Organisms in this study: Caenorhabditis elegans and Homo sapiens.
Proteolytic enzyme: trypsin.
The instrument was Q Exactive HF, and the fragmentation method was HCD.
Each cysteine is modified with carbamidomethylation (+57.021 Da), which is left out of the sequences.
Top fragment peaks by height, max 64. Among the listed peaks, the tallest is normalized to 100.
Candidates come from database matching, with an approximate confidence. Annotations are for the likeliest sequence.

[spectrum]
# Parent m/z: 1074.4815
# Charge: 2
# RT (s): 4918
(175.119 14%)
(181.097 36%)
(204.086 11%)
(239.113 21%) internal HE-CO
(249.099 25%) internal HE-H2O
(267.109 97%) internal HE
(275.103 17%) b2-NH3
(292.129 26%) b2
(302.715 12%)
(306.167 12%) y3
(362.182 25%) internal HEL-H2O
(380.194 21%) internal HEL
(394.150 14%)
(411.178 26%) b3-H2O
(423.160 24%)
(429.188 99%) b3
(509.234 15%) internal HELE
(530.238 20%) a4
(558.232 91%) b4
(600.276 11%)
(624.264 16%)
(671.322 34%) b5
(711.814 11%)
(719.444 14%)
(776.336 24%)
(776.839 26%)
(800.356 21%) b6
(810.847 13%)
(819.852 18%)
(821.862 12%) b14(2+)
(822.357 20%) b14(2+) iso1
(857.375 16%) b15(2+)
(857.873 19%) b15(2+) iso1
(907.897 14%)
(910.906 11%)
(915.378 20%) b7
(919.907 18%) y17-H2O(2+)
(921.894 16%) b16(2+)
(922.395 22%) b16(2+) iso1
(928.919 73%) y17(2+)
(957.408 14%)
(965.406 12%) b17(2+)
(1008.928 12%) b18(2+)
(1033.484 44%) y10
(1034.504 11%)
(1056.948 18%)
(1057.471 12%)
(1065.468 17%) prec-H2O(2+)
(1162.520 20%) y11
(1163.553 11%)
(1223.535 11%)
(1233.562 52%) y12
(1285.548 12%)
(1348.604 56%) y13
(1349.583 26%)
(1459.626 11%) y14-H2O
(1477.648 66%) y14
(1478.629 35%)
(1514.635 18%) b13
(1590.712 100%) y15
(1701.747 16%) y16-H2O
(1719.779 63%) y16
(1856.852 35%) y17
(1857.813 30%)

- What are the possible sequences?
  YQHELEDAEGRADQAESSL
ID confidence: 0.99
Not ruled out: none in contention

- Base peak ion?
  Peak m/z 1590.712 -> y15: the last 15 residues (LEDAEGRADQAESSL), charge 1+.

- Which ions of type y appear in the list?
  y3, y10, y11, y12, y13, y14, y15, y16 and y17.

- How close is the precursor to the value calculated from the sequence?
  The computed m/z is 1074.4774; the error is therefore +3.8 ppm.